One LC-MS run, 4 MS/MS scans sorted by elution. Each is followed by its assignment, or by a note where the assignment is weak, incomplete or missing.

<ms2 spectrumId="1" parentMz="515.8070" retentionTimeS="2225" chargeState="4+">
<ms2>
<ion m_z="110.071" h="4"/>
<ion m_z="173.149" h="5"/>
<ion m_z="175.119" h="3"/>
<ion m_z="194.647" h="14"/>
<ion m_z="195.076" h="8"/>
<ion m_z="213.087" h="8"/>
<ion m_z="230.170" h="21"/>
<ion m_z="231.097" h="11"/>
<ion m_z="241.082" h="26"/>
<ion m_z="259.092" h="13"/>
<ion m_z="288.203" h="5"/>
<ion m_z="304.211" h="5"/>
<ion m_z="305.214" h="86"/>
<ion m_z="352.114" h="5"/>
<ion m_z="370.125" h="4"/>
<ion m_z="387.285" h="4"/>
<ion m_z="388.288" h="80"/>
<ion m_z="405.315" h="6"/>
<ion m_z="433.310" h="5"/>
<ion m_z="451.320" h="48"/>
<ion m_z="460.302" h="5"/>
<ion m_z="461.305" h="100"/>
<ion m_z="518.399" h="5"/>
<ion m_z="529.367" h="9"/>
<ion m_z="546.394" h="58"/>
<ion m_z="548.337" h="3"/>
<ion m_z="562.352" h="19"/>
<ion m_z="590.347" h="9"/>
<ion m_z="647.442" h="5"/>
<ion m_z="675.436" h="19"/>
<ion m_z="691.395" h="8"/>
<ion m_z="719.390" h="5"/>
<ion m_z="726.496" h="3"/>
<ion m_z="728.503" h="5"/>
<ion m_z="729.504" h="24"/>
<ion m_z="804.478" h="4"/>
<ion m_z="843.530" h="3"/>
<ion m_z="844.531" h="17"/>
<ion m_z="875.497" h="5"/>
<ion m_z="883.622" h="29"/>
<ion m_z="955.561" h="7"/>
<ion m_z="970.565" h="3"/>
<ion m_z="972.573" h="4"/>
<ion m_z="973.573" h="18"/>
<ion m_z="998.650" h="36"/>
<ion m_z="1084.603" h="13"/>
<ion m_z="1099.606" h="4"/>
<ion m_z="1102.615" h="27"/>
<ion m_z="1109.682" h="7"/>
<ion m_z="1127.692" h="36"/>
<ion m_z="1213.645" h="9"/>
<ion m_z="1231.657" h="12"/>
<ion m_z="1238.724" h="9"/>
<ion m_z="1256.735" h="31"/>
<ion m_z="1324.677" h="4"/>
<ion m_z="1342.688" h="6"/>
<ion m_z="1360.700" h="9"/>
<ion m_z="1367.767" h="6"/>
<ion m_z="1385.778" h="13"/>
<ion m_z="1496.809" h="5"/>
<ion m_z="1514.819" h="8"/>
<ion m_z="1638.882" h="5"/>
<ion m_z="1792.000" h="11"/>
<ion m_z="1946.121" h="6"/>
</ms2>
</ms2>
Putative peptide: LK(+304.21)EEEEDK(+304.21)K(+304.21) - secure, 99%
Modifications: a TMTpro tag on K2, a TMTpro tag on K8 and a TMTpro tag on K9
Precursor mass error: +0.3 ppm
What each peak is:
| m/z | ion |
|---|---|
| 305.214 | whole tag |
| 546.394 | b(2) |
| 451.320 | y(1) |
| 998.650 | y(3) |
| 1127.692 | y(4) |
| 1256.735 | y(5) |
| 883.622 | y(2) |
| 675.436 | b(3) |
| 1385.778 | y(6) |
| 1238.724 | y(5)-H2O |
| 529.367 | b(2)-NH3 |
| 1514.819 | y(7) |
| 691.395 | internal-K(+304.21)EE |
| 1109.682 | y(4)-H2O |
| 1367.767 | y(6)-H2O |
| 433.310 | y(1)-H2O |
| 1496.809 | y(7)-H2O |
| 647.442 | a(3) |
| 518.399 | a(2) |
| 804.478 | b(4) |

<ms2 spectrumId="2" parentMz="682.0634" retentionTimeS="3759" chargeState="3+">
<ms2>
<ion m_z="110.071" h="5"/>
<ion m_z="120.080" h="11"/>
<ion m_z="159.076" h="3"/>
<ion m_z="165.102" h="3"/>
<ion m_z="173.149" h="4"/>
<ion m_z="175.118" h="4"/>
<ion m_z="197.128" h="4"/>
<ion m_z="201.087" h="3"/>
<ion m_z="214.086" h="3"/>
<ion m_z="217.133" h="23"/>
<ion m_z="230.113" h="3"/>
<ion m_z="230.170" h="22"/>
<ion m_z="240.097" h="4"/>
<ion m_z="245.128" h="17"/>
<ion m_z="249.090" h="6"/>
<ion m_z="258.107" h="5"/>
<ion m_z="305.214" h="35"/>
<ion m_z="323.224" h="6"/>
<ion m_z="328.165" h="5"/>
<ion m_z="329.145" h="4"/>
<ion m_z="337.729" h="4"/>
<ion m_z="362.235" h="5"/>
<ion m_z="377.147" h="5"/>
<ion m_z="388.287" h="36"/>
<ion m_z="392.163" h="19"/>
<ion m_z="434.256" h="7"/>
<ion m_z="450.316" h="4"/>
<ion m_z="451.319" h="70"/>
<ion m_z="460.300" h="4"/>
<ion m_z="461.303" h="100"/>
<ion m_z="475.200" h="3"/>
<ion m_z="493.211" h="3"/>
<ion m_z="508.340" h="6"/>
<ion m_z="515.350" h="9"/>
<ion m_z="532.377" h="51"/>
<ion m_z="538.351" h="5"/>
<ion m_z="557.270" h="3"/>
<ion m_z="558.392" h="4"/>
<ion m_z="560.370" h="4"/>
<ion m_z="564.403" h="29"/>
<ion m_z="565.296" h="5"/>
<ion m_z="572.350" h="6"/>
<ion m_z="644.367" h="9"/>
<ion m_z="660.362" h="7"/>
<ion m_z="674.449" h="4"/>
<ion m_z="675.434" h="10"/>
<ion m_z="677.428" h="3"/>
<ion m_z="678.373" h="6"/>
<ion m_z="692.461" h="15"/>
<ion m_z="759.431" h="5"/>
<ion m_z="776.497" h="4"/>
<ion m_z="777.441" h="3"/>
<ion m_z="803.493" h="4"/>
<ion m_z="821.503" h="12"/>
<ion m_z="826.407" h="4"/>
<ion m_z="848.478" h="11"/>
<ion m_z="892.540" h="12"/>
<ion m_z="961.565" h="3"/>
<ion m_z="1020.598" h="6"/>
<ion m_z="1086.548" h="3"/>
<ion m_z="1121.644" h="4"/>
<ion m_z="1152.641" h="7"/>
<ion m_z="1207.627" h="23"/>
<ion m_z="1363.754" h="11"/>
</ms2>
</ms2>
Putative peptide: VK(+304.21)PFM(+15.99)TGAAEQIK(+304.21) - secure, 98%
Modifications: a TMTpro tag on K2, oxidation on M5 and a TMTpro tag on K13
Precursor mass error: -0.0 ppm
What each peak is:
| m/z | ion |
|---|---|
| 451.319 | y(1) |
| 532.377 | b(2) |
| 305.214 | whole tag |
| 564.403 | y(2) |
| 392.163 | internal-PFM(+15.99) |
| 692.461 | y(3) |
| 821.503 | y(4) |
| 892.540 | y(5) |
| 120.080 | immonium F |
| 675.434 | y(3)-NH3 |
| 515.350 | b(2)-NH3 |
| 1152.641 | b(8) |
| 1020.598 | y(7) |
| 377.147 | internal-M(+15.99)TGA |
| 674.449 | y(3)-H2O |
| 329.145 | internal-AEQ |
| 803.493 | y(4)-H2O |
| 1121.644 | y(8) |
| 776.497 | b(4) |
| 230.113 | internal-TGA |
| 677.428 | internal-K(+304.21)PF |
| 493.211 | internal-PFM(+15.99)T |

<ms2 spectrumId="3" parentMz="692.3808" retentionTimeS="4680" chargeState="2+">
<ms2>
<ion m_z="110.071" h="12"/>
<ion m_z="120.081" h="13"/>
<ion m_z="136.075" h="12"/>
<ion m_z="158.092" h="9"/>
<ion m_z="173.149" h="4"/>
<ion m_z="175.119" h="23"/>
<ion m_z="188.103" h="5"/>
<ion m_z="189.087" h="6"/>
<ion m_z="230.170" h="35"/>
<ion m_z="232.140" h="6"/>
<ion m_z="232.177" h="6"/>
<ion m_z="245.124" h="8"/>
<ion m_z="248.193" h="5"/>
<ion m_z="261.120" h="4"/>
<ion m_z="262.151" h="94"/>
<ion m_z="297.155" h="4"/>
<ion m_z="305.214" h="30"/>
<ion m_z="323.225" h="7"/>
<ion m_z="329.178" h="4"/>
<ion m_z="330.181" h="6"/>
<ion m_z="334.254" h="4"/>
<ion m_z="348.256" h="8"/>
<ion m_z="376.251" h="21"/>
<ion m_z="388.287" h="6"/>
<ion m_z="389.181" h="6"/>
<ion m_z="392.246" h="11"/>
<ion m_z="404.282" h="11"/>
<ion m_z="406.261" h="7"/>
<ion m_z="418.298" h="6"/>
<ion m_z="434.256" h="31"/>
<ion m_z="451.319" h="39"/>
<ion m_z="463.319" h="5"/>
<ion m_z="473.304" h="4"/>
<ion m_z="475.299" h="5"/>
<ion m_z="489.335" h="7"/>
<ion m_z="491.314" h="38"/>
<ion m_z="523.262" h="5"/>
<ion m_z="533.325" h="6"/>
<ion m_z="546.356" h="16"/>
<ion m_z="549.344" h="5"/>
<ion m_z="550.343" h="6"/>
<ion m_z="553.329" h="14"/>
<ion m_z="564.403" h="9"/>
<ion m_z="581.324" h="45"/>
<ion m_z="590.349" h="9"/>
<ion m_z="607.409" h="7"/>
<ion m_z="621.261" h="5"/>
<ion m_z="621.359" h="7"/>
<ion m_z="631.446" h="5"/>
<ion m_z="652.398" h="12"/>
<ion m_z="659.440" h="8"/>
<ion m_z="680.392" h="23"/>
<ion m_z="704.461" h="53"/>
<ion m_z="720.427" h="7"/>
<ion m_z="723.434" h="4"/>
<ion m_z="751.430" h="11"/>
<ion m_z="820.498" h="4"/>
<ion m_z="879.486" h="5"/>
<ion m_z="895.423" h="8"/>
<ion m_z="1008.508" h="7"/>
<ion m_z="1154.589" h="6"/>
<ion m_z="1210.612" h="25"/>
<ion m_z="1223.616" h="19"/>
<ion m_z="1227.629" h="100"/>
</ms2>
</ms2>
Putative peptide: (+304.21)-ALGLSNFN(+0.98)SR - favoured, 70%; alternatively (+304.21)-ALGLSN(+0.98)FNSR - outside chance, 30%
The peaks do not settle the modification site.
What each peak is (first sequence):
| m/z | ion |
|---|---|
| 262.151 | y(2) |
| 305.214 | whole tag |
| 175.119 | y(1) |
| 376.251 | b(1) |
| 546.356 | b(3) |
| 120.081 | immonium F |
| 158.092 | y(1)-NH3 |
| 348.256 | a(1) |
| 895.423 | y(8) |
| 245.124 | y(2)-NH3 |
| 659.440 | b(4) |
| 489.335 | b(2) |
| 1008.508 | y(9) |
| 621.261 | y(5)-NH3 |
| 631.446 | a(4) |

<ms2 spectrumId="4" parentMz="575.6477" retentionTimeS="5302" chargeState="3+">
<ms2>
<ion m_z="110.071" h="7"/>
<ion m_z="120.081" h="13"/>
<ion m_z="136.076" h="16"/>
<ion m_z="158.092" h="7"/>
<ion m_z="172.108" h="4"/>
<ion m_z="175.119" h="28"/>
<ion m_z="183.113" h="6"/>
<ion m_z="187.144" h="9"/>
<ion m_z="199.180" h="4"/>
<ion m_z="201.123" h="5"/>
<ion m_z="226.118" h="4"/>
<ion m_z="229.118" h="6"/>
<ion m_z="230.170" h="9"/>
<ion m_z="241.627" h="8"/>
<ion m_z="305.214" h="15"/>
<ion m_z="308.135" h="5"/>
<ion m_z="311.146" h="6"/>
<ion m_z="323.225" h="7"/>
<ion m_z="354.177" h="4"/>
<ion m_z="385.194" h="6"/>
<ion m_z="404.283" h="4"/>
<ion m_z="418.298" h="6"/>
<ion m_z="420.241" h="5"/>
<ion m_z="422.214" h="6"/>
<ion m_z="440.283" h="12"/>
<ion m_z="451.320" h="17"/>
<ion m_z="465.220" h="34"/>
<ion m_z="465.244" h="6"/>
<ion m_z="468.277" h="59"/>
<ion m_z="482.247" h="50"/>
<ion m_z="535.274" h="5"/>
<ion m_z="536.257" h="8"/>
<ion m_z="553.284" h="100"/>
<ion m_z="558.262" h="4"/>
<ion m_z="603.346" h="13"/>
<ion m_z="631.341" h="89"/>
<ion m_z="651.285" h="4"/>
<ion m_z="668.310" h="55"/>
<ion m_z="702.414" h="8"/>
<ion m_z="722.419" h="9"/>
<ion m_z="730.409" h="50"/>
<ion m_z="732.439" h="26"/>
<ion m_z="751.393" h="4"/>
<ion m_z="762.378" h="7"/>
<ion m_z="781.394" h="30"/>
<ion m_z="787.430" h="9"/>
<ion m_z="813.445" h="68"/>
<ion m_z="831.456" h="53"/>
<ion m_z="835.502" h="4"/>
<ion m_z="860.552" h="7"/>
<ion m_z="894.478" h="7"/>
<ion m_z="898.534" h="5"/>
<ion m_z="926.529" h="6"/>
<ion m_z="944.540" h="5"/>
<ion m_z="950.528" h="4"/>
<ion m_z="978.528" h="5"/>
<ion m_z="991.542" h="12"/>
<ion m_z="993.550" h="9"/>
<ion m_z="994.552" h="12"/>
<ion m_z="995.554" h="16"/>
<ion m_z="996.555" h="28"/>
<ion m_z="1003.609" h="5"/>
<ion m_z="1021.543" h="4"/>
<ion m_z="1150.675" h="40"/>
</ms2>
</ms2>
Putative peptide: (+304.21)-YYVTIIDAPGH(+15.99)R - favoured, 70%; alternatively (+304.21)-YYVTIIDAP(+15.99)GHR - outside chance, 5%
The peaks do not settle the modification site.
What each peak is (first sequence):
| m/z | ion |
|---|---|
| 553.284 | y(5) |
| 631.341 | b(2) |
| 813.445 | b(4)-H2O |
| 468.277 | b(1) |
| 668.310 | y(6) |
| 831.456 | b(4) |
| 482.247 | y(4) |
| 730.409 | b(3) |
| 465.220 | y(4)-NH3 |
| 781.394 | y(7) |
| 175.119 | y(1) |
| 136.076 | immonium Y |
| 305.214 | whole tag |
| 603.346 | a(2) |
| 440.283 | a(1) |
| 702.414 | a(3) |
| 241.627 | y(4)++ |
| 536.257 | y(5)-NH3 |
| 894.478 | y(8) |
| 110.071 | immonium H |
| 158.092 | y(1)-NH3 |
| 926.529 | b(5)-H2O |
| 385.194 | y(3) |
| 229.118 | internal-ID |
| 183.113 | internal-VT-H2O |
| 311.146 | y(2)-NH3 |
| 201.123 | internal-VT |
| 944.540 | b(5) |
| 308.135 | internal-PGH(+15.99) |
| 651.285 | y(6)-NH3 |
| 226.118 | internal-APG |

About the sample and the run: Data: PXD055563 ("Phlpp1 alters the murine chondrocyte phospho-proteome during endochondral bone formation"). Biological source: Mus musculus. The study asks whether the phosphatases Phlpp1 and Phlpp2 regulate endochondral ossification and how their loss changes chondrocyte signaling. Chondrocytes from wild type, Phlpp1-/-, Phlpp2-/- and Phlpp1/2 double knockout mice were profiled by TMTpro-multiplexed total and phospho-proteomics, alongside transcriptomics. Sample details: material: chondrocytes; extract: total protein (unenriched); fraction: 09. The proteins were cleaved with trypsin. Analysis was carried out on Orbitrap Fusion Lumos.